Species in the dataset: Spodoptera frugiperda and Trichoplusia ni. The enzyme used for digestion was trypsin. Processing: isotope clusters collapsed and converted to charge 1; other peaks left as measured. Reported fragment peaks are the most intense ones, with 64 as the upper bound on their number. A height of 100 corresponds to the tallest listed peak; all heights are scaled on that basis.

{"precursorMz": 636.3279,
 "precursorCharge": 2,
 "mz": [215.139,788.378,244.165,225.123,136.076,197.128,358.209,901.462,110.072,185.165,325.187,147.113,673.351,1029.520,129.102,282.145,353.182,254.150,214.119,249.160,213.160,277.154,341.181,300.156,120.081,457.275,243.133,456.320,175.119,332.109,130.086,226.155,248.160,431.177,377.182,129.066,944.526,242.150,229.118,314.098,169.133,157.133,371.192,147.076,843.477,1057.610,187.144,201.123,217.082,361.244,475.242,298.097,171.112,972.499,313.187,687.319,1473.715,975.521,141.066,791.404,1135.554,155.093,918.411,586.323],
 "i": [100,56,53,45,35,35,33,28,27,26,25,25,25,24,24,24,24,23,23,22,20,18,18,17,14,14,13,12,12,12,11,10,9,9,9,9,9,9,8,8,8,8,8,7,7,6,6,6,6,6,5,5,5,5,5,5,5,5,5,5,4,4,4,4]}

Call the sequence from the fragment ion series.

The precursor ion at m/z 636.3279 carries charge 2+, so its neutral mass is 1270.641 Da.

Here is the y series, read from the C-terminus and starting from water plus a proton (19.018):
y1 147.113: +128.095 = K
y2 244.165: +97.052 = P
y3 358.209: +114.044 = N
y4 457.275: +99.066 = V
y5 586.323: +129.048 = E
y6 673.351: +87.028 = S
y7 788.378: +115.027 = D
y8 901.462: +113.084 = L/I
y9 972.499: +71.037 = A
y10 1029.520: +57.021 = G
Step from the last y ion to MH+: 242.13 = a mass that would fit E + L/I, or K + N

In the b series, reading runs from the N-terminus and begins at a proton (1.007):
b2 243.133: +242.126 = a mass that would fit E + L/I, or K + N
b3 300.156: +57.023 = G
b4 371.192: +71.036 = A

Partial sequence: [242.126]GALDSEVNPK. Mass does not tell L from I, so L stands for either.

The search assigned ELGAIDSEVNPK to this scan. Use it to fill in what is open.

- EL: calculated 242.127, observed 242.126
Total: 1270.640 Da calculated, 1270.641 Da from the precursor.

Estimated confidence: very high, 99%
Peak identities: 129.07 [internal-GA], 129.10 [y1-H2O], 130.09 [y1-NH3], 147.11 [y1], 171.11 [internal-LG], 201.12 [internal-ID-CO], 214.12 [internal-VN], 215.14 [a2], 217.08 [internal-SE], 225.12 [b2-H2O], 226.16 [y2-H2O], 229.12 [internal-ID], 242.15 [internal-LGA], 243.13 [b2], 244.17 [y2], 282.15 [b3-H2O], 300.16 [b3], 314.10 [internal-DSE-H2O], 332.11 [internal-DSE], 341.18 [y3-NH3], 353.18 [b4-H2O], 358.21 [y3], 371.19 [b4], 431.18 [internal-DSEV], 457.28 [y4], 586.32 [y5], 673.35 [y6], 788.38 [y7], 901.46 [y8], 972.50 [y9], 1029.52 [y10]